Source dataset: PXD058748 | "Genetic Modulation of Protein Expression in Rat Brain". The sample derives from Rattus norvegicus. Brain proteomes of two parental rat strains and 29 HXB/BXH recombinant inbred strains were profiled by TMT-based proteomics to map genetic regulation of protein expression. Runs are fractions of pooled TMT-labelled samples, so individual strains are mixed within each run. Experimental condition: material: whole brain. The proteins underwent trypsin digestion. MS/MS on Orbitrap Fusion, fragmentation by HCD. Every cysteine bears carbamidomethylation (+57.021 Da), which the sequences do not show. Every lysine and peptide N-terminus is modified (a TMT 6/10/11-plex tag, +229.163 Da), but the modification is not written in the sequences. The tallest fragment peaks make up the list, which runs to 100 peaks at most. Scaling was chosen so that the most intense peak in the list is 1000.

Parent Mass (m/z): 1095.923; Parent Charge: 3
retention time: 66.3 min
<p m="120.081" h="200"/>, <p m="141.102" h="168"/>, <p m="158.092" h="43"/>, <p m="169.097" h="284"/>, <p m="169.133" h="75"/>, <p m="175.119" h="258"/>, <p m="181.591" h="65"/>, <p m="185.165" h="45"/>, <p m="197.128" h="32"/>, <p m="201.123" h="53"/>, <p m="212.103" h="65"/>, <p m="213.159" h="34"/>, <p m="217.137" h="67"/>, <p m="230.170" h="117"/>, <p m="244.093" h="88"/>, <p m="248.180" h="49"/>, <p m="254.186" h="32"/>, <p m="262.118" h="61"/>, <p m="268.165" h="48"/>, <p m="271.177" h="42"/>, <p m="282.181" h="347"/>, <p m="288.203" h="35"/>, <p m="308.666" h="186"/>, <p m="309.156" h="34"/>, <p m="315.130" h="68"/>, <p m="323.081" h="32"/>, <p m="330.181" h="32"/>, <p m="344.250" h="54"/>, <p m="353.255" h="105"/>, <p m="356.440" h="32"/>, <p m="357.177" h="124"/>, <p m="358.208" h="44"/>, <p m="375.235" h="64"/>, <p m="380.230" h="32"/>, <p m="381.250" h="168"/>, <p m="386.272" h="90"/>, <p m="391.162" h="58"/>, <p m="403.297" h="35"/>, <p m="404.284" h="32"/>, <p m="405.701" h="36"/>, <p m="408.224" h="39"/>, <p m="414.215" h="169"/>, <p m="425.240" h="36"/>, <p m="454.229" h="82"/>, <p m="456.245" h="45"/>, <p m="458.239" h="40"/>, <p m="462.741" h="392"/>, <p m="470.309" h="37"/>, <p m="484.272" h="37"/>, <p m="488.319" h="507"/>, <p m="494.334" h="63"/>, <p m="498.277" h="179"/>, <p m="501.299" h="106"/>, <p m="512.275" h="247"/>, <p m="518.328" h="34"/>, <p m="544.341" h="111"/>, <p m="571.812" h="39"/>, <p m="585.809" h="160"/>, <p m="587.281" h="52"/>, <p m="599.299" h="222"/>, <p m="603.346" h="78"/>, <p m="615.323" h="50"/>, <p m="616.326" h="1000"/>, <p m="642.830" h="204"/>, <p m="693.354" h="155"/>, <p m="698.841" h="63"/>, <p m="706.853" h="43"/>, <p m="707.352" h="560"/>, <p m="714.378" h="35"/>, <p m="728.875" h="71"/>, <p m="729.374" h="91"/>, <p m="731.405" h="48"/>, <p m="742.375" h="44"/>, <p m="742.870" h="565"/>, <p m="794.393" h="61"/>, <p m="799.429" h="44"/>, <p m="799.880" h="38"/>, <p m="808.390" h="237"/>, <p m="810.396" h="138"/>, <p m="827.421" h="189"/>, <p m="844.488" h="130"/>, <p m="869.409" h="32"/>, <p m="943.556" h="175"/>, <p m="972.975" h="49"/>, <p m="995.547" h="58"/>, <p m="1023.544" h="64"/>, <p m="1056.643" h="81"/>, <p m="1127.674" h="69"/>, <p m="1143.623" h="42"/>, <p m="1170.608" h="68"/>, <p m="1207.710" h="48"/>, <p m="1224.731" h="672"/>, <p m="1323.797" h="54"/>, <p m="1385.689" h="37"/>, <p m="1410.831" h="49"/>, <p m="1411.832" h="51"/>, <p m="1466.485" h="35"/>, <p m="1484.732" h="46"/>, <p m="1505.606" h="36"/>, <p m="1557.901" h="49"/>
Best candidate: RDDPNPVFNEAMIFSVPAIVLQDLSLR
Certainty: 99%
Next best: none close
PTMs: only the fixed ones
Formula: C145[13C]4H238N37[15N]O43S
Explained intensity: 86%
Bonds covered: 25 of 26
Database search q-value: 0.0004
From protein: Synaptotagmin-12 (Syt12, P97610)
Protein positions: 343-369
Taxon: Rattus norvegicus
Precursor neutral mass: 3284.747 Da
Labelled peaks: b3 (616.33) | y11 (1224.73) | b11++ (742.87) | b10++ (707.35) | y4 (488.32) | b6++ (462.74) | PAI internal (282.18) | PA internal (169.10) | y1 (175.12) | b7++ (512.28) | b12++ (808.39) | b3-NH3 (599.30) | b9++ (642.83) | imm(F) (120.08) | b5 (827.42) | b3++ (308.67) | y8 (943.56) | b5++ (414.22) | PA-CO internal (141.10) | VPAI internal (381.25) | b8++ (585.81) | b5-NH3 (810.40) | y7 (844.49) | LQD internal (357.18) | tag ion (230.17) | b2 (501.30) | b1 (386.27) | NE internal (244.09) | b6-NH3++ (454.23) | y9 (1056.64) | y5 (603.35) | PV-CO internal (169.13) | y10 (1127.67) | NEA internal (315.13) | b8 (1170.61) | PN internal (212.10) | b7 (1023.54) | y3 (375.24) | PAIVL internal (494.33) | b10-NH3++ (698.84) | FN internal (262.12) | a7 (995.55) | FNE internal (391.16) | y12 (1323.80) | LS internal (201.12) | PVFNE internal (587.28) | y13 13C (1411.83) | b15-H2O++ (972.98) | y13 (1410.83) | y14 (1557.90) | VPA internal (268.17) | y6 (731.41) | y11-NH3 (1207.71) | b11 (1484.73) | IV-CO internal (185.17) | VLQD internal (456.25) | y3-NH3 (358.21) | a5 (799.43) | y1-NH3 (158.09) | y2-NH3 (271.18) | NPVF internal (458.24) | PNPV internal (408.22) | b12-NH3++ (799.88) | b2-NH3 (484.27) | y4-H2O (470.31) | b5-NH3++ (405.70) | y2 (288.20) | y6-NH3 (714.38) | IV internal (213.16) | PNP internal (309.16) | PV internal (197.13)